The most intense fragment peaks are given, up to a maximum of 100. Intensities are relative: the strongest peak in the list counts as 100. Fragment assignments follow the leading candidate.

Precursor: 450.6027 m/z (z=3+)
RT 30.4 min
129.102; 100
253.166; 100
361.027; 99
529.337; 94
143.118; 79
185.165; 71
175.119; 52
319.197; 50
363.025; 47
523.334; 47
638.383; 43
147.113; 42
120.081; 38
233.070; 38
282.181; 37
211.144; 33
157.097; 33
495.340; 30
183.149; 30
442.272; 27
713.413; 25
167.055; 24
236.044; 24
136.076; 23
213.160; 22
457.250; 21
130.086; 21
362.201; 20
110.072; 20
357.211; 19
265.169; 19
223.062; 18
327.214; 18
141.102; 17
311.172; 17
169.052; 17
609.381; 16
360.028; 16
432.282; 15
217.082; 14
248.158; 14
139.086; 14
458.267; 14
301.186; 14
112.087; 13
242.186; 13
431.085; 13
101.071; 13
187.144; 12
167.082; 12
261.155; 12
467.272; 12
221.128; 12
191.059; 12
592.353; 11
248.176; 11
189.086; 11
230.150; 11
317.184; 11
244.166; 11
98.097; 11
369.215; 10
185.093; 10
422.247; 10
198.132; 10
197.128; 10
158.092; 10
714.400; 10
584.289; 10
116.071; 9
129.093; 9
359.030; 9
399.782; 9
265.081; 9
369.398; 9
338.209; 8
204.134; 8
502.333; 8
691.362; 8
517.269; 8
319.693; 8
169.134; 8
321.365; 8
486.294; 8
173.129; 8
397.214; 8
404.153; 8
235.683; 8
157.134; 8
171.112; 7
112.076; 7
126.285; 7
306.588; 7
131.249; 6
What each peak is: 112.09 = R-NH3 immonium; 116.07 = y2-NH3 2+; 129.10 = y1-H2O; 130.09 = y1-NH3; 143.12 = a1; 147.11 = y1; 171.11 = b1; 230.15 = y2-H2O; 248.16 = y2; 253.17 = b4-H2O 2+; 265.17 = y5 2+; 282.18 = internal PLA; 301.19 = y3-H2O; 311.17 = internal PVN; 319.20 = y3; 327.21 = b2; 357.21 = y7 2+; 369.22 = internal SPLA; 432.28 = y4; 467.27 = internal RPVN; 495.34 = a4; 523.33 = b4; 529.34 = y5; 713.41 = y7
ID: (cam)-LRPVNPSPLATK [high, 85%] or other [very low, 15%]
Modified residues: carbamidomethylation on the N-terminus; Error: +2.7 ppm; Share of listed intensity explained: 40%; Bond coverage: 9 of 11; Protein's organism: Mus musculus; Neutral mass: 1348.786 Da; Residues the ladder does not order: P3-V4, P6-S7

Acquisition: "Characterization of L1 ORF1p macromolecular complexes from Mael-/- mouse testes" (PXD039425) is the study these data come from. organism=Mus musculus. Sample details: strain: C57BL/6; material: testis extract; genotype: Mael knockout; time: 3 months of age; treatment: anti-ORF1p immunoprecipitation; extract: 300 mM KCl wash; rnase treatment: none. Enzyme: trypsin. Recorded with HCD fragmentation (instrument: Q Exactive).